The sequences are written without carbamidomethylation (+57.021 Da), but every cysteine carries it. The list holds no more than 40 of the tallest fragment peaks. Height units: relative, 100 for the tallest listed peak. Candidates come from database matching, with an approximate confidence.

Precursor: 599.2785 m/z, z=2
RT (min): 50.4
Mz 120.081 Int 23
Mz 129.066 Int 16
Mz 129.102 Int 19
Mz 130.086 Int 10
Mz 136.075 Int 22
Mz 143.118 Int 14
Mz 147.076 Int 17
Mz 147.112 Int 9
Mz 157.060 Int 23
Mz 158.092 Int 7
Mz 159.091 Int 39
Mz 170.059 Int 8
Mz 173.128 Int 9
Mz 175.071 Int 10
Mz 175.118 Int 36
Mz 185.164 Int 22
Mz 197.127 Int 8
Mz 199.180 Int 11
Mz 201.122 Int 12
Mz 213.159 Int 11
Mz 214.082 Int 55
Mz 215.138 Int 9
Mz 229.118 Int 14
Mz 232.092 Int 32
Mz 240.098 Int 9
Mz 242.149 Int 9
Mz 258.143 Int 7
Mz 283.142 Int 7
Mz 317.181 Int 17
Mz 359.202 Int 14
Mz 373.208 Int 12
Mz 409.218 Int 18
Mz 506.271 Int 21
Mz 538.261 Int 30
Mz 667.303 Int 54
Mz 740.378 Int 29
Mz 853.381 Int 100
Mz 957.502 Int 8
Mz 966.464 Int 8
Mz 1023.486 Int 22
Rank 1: SSGLWEEAYR
Match confidence: confident
Chemical formula: C53H76N14O18; Precursor mass error: -3.1 ppm; Intensity explained: 60%; Backbone bonds with an ion: 7 of 9; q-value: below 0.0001; From protein: Intraflagellar transport protein 172 homolog (Ift172, Q6VH22); Organism: Mus musculus; Order not shown by the fragments: A8-Y9
Explained peaks: y1 (175.118), y3 (409.218), y4 (538.261), y5 (667.303), y6 (853.381), y7 (966.464), y8 (1023.486), b2 (175.071), b3 (232.092), y1-NH3 (158.092), b2-H2O (157.060), b3-H2O (214.082), a2 (147.076), int(SGL) (258.143), immonium Y (136.075), immonium W (159.091)

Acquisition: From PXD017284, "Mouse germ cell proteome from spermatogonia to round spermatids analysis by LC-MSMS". Source organism: Mus musculus. The sample: material: male germ cells; time: round spermatids; fraction: fraction 1. Digestion protease: trypsin. Spectra were acquired by HCD fragmentation; the instrument was Q Exactive HF.